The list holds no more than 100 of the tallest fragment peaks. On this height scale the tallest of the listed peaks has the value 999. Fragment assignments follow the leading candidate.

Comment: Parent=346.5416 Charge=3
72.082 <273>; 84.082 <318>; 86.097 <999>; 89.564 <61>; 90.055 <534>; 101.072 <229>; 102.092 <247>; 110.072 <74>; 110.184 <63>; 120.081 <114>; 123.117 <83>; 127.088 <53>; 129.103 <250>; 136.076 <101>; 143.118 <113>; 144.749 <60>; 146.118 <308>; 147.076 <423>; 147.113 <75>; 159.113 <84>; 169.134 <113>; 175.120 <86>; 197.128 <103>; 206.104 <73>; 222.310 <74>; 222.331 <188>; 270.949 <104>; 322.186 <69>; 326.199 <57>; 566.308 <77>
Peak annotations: immonium V (72.08); immonium K-NH3 (84.08); immonium L/I (86.10); y1 (90.06); immonium Q (101.07); immonium H (110.07); y2 (147.08); b5 (566.31)
Possible sequences:
  KATHQIVLGA, 90%
Mods: none; Elemental formula: C46H80N14O13; Precursor error: +0.0 ppm; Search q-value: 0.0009; Precursor neutral mass: 1036.603 Da

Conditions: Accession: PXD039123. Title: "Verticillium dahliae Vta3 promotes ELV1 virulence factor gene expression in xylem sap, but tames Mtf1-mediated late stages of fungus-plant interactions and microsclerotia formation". In terms of species, the sample is from Verticillium dahliae JR2. Experimental condition: strain: JR2; material: mycelium; medium: potato dextrose medium; time: 5 days growth; extract: GFP-Trap pull-down eluate. The peptides result from digestion with trypsin. Which instrument? Q Exactive HF. These are deconvoluted peaks, so an ion of higher charge, the precursor included, can appear at its 1+ m/z.